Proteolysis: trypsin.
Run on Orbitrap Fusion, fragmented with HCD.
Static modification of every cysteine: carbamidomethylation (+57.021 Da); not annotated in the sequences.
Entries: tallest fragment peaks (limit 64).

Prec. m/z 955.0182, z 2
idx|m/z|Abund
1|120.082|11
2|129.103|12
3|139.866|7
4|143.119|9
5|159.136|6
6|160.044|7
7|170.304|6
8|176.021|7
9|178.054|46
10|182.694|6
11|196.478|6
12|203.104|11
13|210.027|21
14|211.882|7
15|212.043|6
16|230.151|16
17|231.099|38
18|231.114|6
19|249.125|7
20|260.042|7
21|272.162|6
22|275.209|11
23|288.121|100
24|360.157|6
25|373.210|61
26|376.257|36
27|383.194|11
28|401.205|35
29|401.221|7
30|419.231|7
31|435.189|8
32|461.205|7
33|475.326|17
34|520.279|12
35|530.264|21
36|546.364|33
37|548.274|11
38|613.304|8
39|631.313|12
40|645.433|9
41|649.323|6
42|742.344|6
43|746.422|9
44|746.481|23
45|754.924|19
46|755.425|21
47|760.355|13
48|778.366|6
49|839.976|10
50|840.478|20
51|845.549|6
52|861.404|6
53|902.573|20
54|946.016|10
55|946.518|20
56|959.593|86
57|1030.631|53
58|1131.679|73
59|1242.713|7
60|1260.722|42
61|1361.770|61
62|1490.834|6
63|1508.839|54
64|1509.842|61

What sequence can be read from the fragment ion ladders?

From precursor m/z 955.0182 and charge 2+, the neutral mass comes to 1908.022 Da.

y series | from C-terminus | start H2O + H+ (19.018):
y2 275.209: +256.191 = a mass that would fit K + K
y3 376.257: +101.048 = T
y4 475.326: +99.069 = V
y5 546.364: +71.038 = A
y6 645.433: +99.069 = V
y7 746.481: +101.048 = T
y8 845.549: +99.068 = V
y9 902.573: +57.024 = G
y10 959.593: +57.020 = G
y11 1030.631: +71.038 = A
y12 1131.679: +101.048 = T
y13 1260.722: +129.043 = E
y14 1361.770: +101.048 = T
y15 1508.839: +147.069 = F
The whole peptide (MH+) lies 400.19 above the last y ion, matching residues not identified by this step

Reading from the N-terminal end, the b series starts at a proton (1.007):
b2 231.099: +230.092 = possibly E + T, or M + V (order not shown)
b3 288.121: +57.022 = G
b4 401.205: +113.084 = L/I
b5 548.274: +147.069 = F
b6 649.323: +101.049 = T
b7 778.366: +129.043 = E

These steps get as far as <230.092>GLFTETAGGVTVAVT<256.191>, leaving the gaps open. I and L are not distinguished.

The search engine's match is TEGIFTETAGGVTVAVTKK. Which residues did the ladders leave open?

Gap 230.092 -> TE (230.090)
Gap 256.191 -> KK (256.190)
The whole peptide comes to 1908.020 Da, against 1908.022 measured.

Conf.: 99%
Annotated peaks: 275.209 y2; 376.257 y3; 475.326 y4; 546.364 y5; 645.433 y6; 746.481 y7; 845.549 y8; 902.573 y9; 959.593 y10; 1030.631 y11; 1131.679 y12; 1260.722 y13; 1361.770 y14; 1508.839 y15; 754.924 y15(2+); 839.976 y17(2+); 231.099 b2; 288.121 b3; 401.205 b4; 548.274 b5; 649.323 b6; 778.366 b7; 129.103 y1-H2O; 1242.713 y13-H2O; 1490.834 y15-H2O; 383.194 b4-H2O; 530.264 b5-H2O; 631.313 b6-H2O; 760.355 b7-H2O; 861.404 b8-H2O; 203.104 a2; 373.210 a4; 520.279 a5; 946.016 p-H2O(2+); 230.151 TK internal; 231.114 FT-H2O internal; 249.125 FT internal; 272.162 TVA internal; 419.231 GIFT internal; 120.082 imm(F); 755.425 y15(2+) isotope; 946.518 p-H2O(2+) isotope; 1509.842 y15 isotope